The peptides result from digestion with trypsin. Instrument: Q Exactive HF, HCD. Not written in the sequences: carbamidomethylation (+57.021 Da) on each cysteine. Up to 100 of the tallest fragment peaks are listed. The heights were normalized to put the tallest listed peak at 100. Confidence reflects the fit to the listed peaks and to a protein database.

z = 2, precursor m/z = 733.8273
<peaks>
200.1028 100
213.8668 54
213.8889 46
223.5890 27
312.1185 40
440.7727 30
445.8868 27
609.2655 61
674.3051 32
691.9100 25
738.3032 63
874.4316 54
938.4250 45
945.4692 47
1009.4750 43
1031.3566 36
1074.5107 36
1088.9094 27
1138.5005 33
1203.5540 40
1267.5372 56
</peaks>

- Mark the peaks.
  609.2655 y(5)+, 738.3032 y(6)+ +E, 938.4250 y(7)+ +K(lac), 1009.4750 y(8)+ +A, 1138.5005 y(9)+ +E, 1267.5372 y(10)+ +E, 200.1028 b(2)+ +AQ, 674.3051 y(6)-CH4SO+, 874.4316 y(7)-CH4SO+, 945.4692 y(8)-CH4SO+, 1074.5107 y(9)-CH4SO+, 1203.5540 y(10)-CH4SO+, 312.1185 b(3)-NH3+

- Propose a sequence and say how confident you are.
  AQEEAK(lac)EAEM(ox)SR (confidence 90%)

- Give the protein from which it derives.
  DnaJ homolog subfamily C member 9 (DNAJC9, Q8WXX5), residues 193 to 204.

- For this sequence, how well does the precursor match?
  The computed m/z is 733.8250; the error is therefore +3.1 ppm.

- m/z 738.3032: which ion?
  mz=738.3032; ion=y(6)+; description=the last 6 residues (EAEMSR), charge 1+

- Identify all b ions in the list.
  b2.